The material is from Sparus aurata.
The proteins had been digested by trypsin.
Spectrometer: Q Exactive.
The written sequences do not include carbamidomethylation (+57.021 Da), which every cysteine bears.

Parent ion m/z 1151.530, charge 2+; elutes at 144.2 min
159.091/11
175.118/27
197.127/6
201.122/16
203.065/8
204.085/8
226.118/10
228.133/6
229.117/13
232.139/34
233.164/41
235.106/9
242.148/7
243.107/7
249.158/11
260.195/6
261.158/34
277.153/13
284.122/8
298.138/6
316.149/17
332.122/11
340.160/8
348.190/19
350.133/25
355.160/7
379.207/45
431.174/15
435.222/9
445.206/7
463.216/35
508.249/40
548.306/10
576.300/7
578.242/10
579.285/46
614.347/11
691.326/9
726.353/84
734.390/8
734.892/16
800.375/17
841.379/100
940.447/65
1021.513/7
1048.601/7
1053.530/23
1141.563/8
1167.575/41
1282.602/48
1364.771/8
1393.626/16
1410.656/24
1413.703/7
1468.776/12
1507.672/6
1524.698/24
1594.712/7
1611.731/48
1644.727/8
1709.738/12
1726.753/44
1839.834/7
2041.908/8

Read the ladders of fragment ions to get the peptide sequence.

The precursor ion (m/z 1151.530, charge 2+) has a neutral mass of 2301.045 Da.

y ladder as read from the C-terminus, with water plus a proton (19.018) as the base:
y1 175.118: +156.100 = R
y2 232.139: +57.021 = G
y3 379.207: +147.068 = F
y4 508.249: +129.042 = E
y5 579.285: +71.036 = A
y6 726.353: +147.068 = F
y7 841.379: +115.026 = D
y8 940.447: +99.068 = V
y9 1053.530: +113.083 = L/I
y10 1167.575: +114.045 = N
y11 1282.602: +115.027 = D
y12 1410.656: +128.054 = Q
y13 1524.698: +114.042 = N
y14 1611.731: +87.033 = S
y15 1726.753: +115.022 = D
y16 1839.834: +113.081 = L/I
y18 2041.908: +202.074 = a gap that may be A + M, or D + S (this step gives no order)
From the final y ion to the full peptide (MH+): 260.14 = a gap that may be F + L/I (this step gives no order)

The b series is read from the N-terminus and starts from a proton (1.007):
b2 261.158: +260.151 = a gap that may be F + L/I (this step gives no order)
b3 348.190: +87.032 = S
b4 463.216: +115.026 = D
b5 576.300: +113.084 = L/I
b6 691.326: +115.026 = D

Sequence with mass gaps: [260.151]SDLDSNQDNLVDFAEFGR. Leu and Ile weigh the same, so both are written L.

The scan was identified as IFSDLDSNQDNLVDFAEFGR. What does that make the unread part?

260.151 = IF (calculated 260.152)
The peptide's calculated mass is 2301.055 Da.

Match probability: 99%
Fragment ions: y1 (175.12), internal DL-CO (201.12), internal SD (203.07), internal NL (228.13), internal DL (229.12), y2 (232.14), a2 (233.16), internal FS (235.11), internal NQ (243.11), b2 (261.16), internal SDL-H2O (298.14), internal SDL (316.15), internal FSD-H2O (332.12), b3 (348.19), internal FSD (350.13), y3 (379.21), internal SDLD (431.17), a4 (435.22), b4-H2O (445.21), b4 (463.22), y4 (508.25), a5 (548.31), b5 (576.30), y5 (579.29), b6 (691.33), y6 (726.35), y7 (841.38), y8 (940.45), y9 (1053.53), y10 (1167.58), y11 (1282.60), y12-NH3 (1393.63), y12 (1410.66), y13-NH3 (1507.67), y13 (1524.70), y14-NH3 (1594.71), y14 (1611.73), y15-NH3 (1709.74), y15 (1726.75), y16 (1839.83), y18 (2041.91)